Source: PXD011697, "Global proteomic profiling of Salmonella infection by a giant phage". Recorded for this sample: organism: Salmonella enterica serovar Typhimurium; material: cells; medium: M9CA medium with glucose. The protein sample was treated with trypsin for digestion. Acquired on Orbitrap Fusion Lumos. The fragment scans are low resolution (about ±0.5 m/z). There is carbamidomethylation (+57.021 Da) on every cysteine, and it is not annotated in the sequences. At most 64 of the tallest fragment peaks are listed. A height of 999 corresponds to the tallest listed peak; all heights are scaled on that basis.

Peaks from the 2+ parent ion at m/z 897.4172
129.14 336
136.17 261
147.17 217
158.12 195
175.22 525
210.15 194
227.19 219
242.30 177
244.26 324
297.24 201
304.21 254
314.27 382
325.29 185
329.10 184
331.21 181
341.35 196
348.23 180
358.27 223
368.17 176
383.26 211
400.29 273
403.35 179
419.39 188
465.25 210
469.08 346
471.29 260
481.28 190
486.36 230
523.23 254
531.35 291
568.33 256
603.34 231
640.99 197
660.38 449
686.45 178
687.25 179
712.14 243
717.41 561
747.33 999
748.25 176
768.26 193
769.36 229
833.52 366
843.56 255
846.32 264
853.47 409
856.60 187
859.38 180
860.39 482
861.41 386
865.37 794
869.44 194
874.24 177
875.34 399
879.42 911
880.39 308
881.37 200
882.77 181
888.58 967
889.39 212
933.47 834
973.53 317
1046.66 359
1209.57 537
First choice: NAQDGVYLSEGEQVER, probability 99%
Chemical formula: C74H116N22O30
Calculated monoisotopic mass: 1792.8228 Da
Peak labels: 888.58 -> parent-H2O²⁺; 933.47 -> y8; 717.41 -> y6; 1209.57 -> y10; 175.22 -> y1; 660.38 -> y5; 314.27 -> b3; 1046.66 -> y9; 531.35 -> y4; 846.32 -> y7; 136.17 -> immonium Y; 568.33 -> b6-NH3; 304.21 -> y2; 486.36 -> b5; 297.24 -> b3-NH3; 158.12 -> a2 or y1-NH3; 403.35 -> y3